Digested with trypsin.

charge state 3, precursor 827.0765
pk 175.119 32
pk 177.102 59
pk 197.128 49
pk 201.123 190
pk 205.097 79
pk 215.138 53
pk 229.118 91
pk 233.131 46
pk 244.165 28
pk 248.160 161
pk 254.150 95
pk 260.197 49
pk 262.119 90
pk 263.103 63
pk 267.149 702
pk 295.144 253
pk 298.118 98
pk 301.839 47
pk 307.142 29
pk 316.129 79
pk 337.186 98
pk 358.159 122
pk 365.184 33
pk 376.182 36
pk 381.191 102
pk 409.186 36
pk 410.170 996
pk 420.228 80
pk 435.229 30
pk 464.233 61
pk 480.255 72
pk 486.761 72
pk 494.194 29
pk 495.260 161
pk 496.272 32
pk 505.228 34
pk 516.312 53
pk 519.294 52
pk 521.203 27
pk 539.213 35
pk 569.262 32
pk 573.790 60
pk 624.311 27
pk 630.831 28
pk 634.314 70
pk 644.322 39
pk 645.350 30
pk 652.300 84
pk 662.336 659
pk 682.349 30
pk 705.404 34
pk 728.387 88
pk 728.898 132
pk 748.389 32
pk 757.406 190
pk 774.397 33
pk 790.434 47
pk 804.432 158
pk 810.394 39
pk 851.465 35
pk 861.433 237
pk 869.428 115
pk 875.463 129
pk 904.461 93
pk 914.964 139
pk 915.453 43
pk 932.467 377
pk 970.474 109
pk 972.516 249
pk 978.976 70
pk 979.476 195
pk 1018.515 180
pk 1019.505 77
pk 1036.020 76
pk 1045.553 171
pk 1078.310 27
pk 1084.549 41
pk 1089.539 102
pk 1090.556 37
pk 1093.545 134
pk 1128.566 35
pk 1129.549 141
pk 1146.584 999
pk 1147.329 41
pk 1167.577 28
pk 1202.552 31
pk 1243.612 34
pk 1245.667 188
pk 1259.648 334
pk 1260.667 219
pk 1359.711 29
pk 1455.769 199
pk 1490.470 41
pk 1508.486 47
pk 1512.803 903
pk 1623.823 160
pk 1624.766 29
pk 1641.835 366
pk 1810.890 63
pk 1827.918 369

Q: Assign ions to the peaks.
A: 248.160 y2 +TK, 464.233 y4 +SE, 662.336 y6 +PT, 790.434 y7 +K, 904.461 y8 +N, 1018.515 y9 +N, 1089.539 y10 +A, 1146.584 y11 +G, 573.790 y11 2+, 1259.648 y12 +L, 1455.769 y14 +PV, 728.387 y14 2+, 1512.803 y15 +G, 1641.835 y16 +E, 1827.918 y17 +W, 978.976 y18 2+ +E, 295.144 b2 +FF, 410.170 b3 +D, 652.300 b5 +IE, 644.322 y6-H2O, 1128.566 y11-H2O, 1129.549 y11-NH3, 748.389 y15-NH3 2+, 1623.823 y16-H2O, 1810.890 y17-NH3, 970.474 y18-NH3 2+, 1084.549 y20-NH3 2+, 1202.552 b10-H2O, 267.149 a2, 197.128 PV internal, 201.123 DI-CO internal, 229.118 DI internal, 254.150 GPV internal, 263.103 FD internal, 298.118 EW-H2O internal, 316.129 EW internal, 358.159 DIE internal, 505.228 FDIE internal

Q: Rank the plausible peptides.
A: FFDIEWEGPVLGANNKPTSETK - 0.99